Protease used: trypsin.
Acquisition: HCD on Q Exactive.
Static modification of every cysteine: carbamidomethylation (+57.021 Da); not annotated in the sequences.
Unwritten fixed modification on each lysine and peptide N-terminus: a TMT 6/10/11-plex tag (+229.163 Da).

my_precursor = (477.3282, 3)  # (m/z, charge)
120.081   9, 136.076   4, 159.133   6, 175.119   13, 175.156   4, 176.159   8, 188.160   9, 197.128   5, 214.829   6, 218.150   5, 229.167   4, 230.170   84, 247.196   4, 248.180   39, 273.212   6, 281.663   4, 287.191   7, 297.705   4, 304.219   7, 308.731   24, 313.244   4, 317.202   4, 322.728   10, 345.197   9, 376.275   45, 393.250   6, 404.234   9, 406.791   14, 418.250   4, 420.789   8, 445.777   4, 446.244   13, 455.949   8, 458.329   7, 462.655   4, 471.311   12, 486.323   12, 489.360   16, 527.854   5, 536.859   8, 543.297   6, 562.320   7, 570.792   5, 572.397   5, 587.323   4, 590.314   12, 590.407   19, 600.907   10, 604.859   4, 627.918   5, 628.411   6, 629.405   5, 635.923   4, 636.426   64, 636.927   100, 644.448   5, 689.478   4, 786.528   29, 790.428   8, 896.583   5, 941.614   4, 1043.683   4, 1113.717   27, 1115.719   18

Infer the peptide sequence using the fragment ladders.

The precursor is at m/z 477.3282, its charge is 3+, and its neutral mass is 1428.963 Da.

y-ion ladder, read starting at the C-terminus, from H2O plus a proton (19.018):
y1 376.275: +357.257 = K(+229.16)
y2 489.360: +113.085 = L/I
y3 590.407: +101.047 = T
y4 689.478: +99.071 = V
y5 786.528: +97.050 = P
From the end of the y ladder to the whole peptide (MH+): 643.44 = a gap that could be G + K(+229.16), after taking off the terminal +229.16

Series: b; read from: N-terminus; start: a proton (1.007):
b1 287.191: +286.184 = G with the terminal +229.16
b2 644.448: +357.257 = K(+229.16)
b(n) 941.614: +297.166 = a gap that this step does not resolve
Whole peptide (MH+, less water) minus the last b ion: 470.35 = a gap that could be K(+229.16) + L/I

The peptide assignment is GKPVTLK, for which the calculated mass is 1428.964 Da. Telling L from I takes more than these masses.

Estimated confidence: secure, 99%
Interpreted peaks: 230.170 -> whole tag; 376.275 -> y1; 786.528 -> y5; 590.407 -> y3; 489.360 -> y2; 471.311 -> b5(2+); 322.728 -> b2(2+); 420.789 -> b4(2+); 287.191 -> b1; 527.854 -> b6(2+); 644.448 -> b2; 572.397 -> y6(2+); 941.614 -> b5; 689.478 -> y4